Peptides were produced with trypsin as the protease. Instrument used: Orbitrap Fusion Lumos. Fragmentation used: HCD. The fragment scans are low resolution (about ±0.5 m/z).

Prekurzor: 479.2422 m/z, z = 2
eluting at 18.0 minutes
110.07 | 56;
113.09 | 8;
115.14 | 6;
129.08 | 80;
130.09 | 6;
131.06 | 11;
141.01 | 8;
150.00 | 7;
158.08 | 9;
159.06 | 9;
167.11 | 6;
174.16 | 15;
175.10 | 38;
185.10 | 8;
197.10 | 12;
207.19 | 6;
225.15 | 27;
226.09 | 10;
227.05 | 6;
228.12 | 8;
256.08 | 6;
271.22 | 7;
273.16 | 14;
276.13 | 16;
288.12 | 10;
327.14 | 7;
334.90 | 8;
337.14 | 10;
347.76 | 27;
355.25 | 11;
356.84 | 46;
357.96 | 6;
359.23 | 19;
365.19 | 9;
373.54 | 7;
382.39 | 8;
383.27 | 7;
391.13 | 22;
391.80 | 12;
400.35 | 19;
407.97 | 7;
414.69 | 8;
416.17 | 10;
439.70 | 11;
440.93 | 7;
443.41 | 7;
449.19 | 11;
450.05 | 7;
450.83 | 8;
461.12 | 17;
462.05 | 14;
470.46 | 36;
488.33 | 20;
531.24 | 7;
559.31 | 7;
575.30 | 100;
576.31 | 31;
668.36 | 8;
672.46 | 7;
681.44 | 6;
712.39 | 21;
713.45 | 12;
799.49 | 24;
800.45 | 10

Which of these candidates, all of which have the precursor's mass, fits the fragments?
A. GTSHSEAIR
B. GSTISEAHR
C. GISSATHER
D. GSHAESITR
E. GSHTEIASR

A fits best. b and y ions matched in the spectrum: 14 for A, 8 for B, 6 for C, 4 for D and 6 for E.

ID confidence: confident, 99%
Matched peaks: 575.30 y5; 110.07 imm H; 356.84 y6(2+); 175.10 y1; 470.46 precursor-H2O(2+); 576.31 y5 M+1; 799.49 y7; 712.39 y6; 488.33 y4; 359.23 y3; 400.35 y7(2+); 713.45 y6 M+1; 131.06 a2; 288.12 y2; 800.45 y7 M+1; 158.08 y1-NH3; 159.06 b2; 365.19 b4-H2O; 228.12 b3-H2O; 141.01 b2-H2O; 450.83 y8(2+); 271.22 y2-NH3